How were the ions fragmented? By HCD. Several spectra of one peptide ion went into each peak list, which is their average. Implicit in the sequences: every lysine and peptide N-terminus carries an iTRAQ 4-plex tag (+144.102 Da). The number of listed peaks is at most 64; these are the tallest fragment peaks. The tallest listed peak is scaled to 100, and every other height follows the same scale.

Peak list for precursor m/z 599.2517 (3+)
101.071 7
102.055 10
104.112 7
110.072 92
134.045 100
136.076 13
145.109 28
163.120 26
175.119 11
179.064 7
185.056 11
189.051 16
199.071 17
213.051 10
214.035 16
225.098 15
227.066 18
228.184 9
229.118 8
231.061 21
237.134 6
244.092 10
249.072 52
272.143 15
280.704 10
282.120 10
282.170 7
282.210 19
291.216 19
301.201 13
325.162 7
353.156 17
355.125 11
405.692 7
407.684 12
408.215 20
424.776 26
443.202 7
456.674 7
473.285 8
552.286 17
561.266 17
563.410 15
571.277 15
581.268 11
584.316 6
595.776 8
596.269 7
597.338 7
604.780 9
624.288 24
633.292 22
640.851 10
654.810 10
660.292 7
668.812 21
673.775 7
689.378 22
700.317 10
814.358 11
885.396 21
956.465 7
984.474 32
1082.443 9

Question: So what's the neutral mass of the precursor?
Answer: It is 1794.733 Da, since (m/z − 1.00728) × 3 gives that value.

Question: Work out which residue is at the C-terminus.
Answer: D, aspartate.

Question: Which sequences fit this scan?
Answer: HGS[Phospho]YENAVHSGALDD
Est. probability: 0.99

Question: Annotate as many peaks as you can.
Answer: y1 at 134.05, H immonium at 110.07, y2 at 249.07, b8-H3PO4 at 984.47, cleaved tag at 145.11, b11-H3PO4 2+ at 633.29, b7-H3PO4 at 885.40, b12-H3PO4 2+ at 668.81, y2-H2O at 231.06, b3-H3PO4 at 408.22, internal-HSGA at 353.16, b9-H3PO4 2+ at 561.27, internal-HS at 225.10, b4-H3PO4 at 571.28, Y immonium at 136.08, b6-H3PO4 2+ at 407.68, b6-H3PO4 at 814.36, b5-H3PO4 at 700.32, internal-HSG at 282.12, E immonium at 102.06, internal-EN at 244.09, b10-H3PO4 2+ at 604.78, b8 at 1082.44, internal-LD at 229.12, b7-H3PO4 2+ at 443.20, b1 at 282.17, b11-NH3 2+ at 673.78, b6 2+ at 456.67, internal-VH at 237.13

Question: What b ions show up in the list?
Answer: b1, b6 and b8.